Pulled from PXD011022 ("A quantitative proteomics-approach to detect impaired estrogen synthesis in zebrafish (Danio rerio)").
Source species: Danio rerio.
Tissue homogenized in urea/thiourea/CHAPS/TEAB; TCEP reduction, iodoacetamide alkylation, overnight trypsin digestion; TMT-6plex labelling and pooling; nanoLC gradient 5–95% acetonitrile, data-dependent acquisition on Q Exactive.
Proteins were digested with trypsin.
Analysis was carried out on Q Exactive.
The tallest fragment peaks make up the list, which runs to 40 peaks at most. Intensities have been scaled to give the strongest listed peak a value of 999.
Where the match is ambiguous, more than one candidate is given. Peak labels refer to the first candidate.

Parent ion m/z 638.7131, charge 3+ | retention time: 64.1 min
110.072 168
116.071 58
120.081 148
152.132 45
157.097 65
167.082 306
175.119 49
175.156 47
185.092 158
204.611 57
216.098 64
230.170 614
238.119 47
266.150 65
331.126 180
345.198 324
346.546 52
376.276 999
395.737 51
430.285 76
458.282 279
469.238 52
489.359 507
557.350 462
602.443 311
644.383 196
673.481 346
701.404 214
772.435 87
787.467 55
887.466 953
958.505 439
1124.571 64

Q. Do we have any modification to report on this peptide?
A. Yes. Modification(s): a TMT 6/10/11-plex tag on the N-terminus and a TMT 6/10/11-plex tag on K15.

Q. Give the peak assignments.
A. {"y1": 376.276, "y2": 489.359, "y3": 602.443, "y4": 673.481, "b1": 345.198, "b2": 458.282, "b3": 557.350, "b4": 644.383, "b5": 701.404, "b6": 772.435, "b7": 887.466, "b8": 958.505, "b10-H2O": 1124.571, "a2": 430.285, "int(PS-CO)": 157.097, "int(PS-H2O)": 167.082, "int(PS)": 185.092, "int(SGA)": 216.098, "int(SGAD)": 331.126, "intact tag": 230.170}

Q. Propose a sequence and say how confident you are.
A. [+229.1629]-DLVSGADAPSVALLK[+229.1629]
Estimated probability: 99%
Alternative assignments: nothing close